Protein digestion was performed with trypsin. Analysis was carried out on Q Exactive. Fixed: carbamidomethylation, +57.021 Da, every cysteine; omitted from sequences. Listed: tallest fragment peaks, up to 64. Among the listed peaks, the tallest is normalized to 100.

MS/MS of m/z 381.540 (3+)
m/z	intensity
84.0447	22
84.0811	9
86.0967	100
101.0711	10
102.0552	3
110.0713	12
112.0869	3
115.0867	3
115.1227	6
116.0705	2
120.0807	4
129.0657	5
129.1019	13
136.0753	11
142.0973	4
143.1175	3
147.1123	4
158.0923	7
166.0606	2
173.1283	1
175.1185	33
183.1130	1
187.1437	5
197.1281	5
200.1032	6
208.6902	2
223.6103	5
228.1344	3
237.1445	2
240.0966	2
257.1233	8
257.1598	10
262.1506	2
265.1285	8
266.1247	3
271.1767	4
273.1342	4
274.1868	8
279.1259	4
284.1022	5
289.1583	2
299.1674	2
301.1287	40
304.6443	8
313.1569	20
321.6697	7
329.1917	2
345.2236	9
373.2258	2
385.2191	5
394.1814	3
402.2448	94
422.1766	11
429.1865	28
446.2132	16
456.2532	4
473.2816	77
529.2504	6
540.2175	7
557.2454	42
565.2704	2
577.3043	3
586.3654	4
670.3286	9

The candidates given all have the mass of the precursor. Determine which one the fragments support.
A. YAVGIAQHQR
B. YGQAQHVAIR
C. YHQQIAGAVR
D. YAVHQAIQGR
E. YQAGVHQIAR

Option: C; peptide: YHQQIAGAVR. Matches (b and y ions) = 1 for A, 1 for B, 12 for C, 4 for D and 1 for E.

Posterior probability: 0.99
Peak labels: 84.04 is imm. Q-NH3, 86.10 is imm. L/I, 101.07 is imm. Q, 110.07 is imm. H, 112.09 is imm. R-NH3, 129.07 is int(AG), 136.08 is imm. Y, 158.09 is y1-NH3, 175.12 is y1, 200.10 is int(AGA), 228.13 is int(GAV), 237.14 is y5²⁺, 257.12 is int(QQ), 257.16 is y2-NH3, 266.12 is int(HQ), 273.13 is a2, 274.19 is y2, 279.13 is b4²⁺, 301.13 is b2, 345.22 is y3, 385.22 is y4-NH3, 394.18 is int(HQQ), 402.24 is y4, 429.19 is b3, 456.25 is y5-NH3, 473.28 is y5, 529.25 is a4, 540.22 is b4-NH3, 557.25 is b4, 586.37 is y6, 670.33 is b5